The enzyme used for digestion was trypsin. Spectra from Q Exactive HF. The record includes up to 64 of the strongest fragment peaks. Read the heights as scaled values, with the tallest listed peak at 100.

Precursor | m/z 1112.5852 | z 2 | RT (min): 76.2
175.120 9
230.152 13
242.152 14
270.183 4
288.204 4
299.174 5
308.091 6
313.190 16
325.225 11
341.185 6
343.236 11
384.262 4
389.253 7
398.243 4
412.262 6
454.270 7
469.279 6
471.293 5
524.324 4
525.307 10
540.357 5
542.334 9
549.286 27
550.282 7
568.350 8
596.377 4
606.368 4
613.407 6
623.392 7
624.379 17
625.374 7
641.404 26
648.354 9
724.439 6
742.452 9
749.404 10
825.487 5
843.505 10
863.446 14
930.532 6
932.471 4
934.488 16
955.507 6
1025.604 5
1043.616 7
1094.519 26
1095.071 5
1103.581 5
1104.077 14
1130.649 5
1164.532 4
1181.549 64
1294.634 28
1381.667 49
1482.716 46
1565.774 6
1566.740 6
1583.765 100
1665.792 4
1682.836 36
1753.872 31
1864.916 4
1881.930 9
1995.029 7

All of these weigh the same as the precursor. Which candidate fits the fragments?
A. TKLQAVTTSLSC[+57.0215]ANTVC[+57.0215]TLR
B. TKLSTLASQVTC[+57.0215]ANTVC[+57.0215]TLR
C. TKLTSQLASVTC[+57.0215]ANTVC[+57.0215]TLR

Choose A, TKLQAVTTSLSC[+57.0215]ANTVC[+57.0215]TLR.

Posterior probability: 99%
Annotated peaks:
1583.765,y14
1181.549,y10
1381.667,y12
1482.716,y13
1682.836,y15
1753.872,y16
1294.634,y11
549.286,y4
641.404,b6
1094.519,y9
624.379,b6-NH3
934.488,y8
313.190,int(LQA)
863.446,y7
242.152,int(LQ)
1104.077,parent-NH3++
230.152,b2
343.236,b3
325.225,b3-H2O
749.404,y6
843.505,b8
525.307,b5-NH3
542.334,b5
648.354,y5
175.120,y1
1881.930,y17
742.452,b7
623.392,b6-H2O
454.270,b4-NH3
1043.616,b10
1995.029,y18
389.253,y3
613.407,a6
724.439,b7-H2O
930.532,b9
1566.740,y14-NH3
1130.649,b11
1025.604,b10-H2O
1103.581,parent-H2O++
471.293,b4
825.487,b8-H2O
299.174,int(QAV)
1864.916,y17-NH3
1665.792,y15-NH3
288.204,y2
524.324,b5-H2O
932.471,y17-H2O++
1164.532,y10-NH3